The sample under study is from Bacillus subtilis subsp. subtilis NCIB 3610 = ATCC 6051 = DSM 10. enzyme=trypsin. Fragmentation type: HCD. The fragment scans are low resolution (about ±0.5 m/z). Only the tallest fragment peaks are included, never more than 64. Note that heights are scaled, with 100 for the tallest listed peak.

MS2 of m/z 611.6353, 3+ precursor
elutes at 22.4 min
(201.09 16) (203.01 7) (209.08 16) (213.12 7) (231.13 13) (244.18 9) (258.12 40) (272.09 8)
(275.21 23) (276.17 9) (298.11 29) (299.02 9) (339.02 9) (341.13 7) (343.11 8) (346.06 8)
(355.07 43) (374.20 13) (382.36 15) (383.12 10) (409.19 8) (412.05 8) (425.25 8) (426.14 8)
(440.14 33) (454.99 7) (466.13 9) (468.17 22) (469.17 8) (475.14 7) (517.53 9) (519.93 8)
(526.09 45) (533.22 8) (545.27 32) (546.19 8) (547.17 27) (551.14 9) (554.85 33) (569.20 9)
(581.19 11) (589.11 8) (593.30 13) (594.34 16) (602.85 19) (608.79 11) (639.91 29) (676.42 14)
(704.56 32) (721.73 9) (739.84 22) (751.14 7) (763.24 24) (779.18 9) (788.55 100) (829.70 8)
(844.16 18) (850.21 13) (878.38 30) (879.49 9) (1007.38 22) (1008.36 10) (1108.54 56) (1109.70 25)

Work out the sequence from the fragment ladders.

For the precursor at m/z 611.6353 in charge state 3+, the neutral mass is 1831.884 Da.

The y ladder begins at 19.018 (water plus a proton) and is read from the C-terminus:
y2 275.21: +256.19 = maybe K/Q + K/Q
y3 374.20: +98.99 = V
y4 475.14: +100.94 = T
y5 589.11: +113.97 = N
y6 676.42: +87.31 = S
y7 763.24: +86.82 = S
y8 878.38: +115.14 = D
y9 1007.38: +129.00 = E
y10 1108.54: +101.16 = T
Between the last y ion and the whole peptide (MH+): 724.35 = a gap that this step does not resolve

b-ion ladder, read starting at the N-terminus, from a single proton (1.007):
b? 258.12: +257.11 = perhaps A + W, or C(+57.02) + P, or E + K/Q, or R + T (order unknown)
b? 355.07: +96.95 = P

b 355.07 plus y 1108.54 differs from the neutral mass plus two protons by 370.29 = a gap that this step does not resolve

Partial sequence: [gap 257.11]P[gap 370.29]TEDSSNTV[gap 256.19].

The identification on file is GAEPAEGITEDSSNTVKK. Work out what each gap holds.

257.11: GAE, 257.101 by calculation
370.29: AEGI, 370.185 by calculation
256.19: KK, 256.190 by calculation
Its calculated mass is 1831.880 Da, and the precursor gives 1831.884.

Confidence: confident, 99%
Labelled peaks: 788.55 is y15^2+, 1108.54 is y10, 526.09 is y15^3+, 355.07 is b4, 258.12 is b3, 554.85 is y10^2+, 440.14 is y8^2+, 704.56 is y13^2+, 878.38 is y8, 639.91 is y12^2+, 1109.70 is y10 iso1, 763.24 is y7, 275.21 is y2, 739.84 is y14^2+, 1007.38 is y9, 844.16 is b17^2+ or y16-18^2+, 382.36 is y7^2+, 676.42 is y6, 374.20 is y3, 1008.36 is y9 iso1, 879.49 is y8 iso1, 569.20 is y16^3+, 589.11 is y5, 475.14 is y4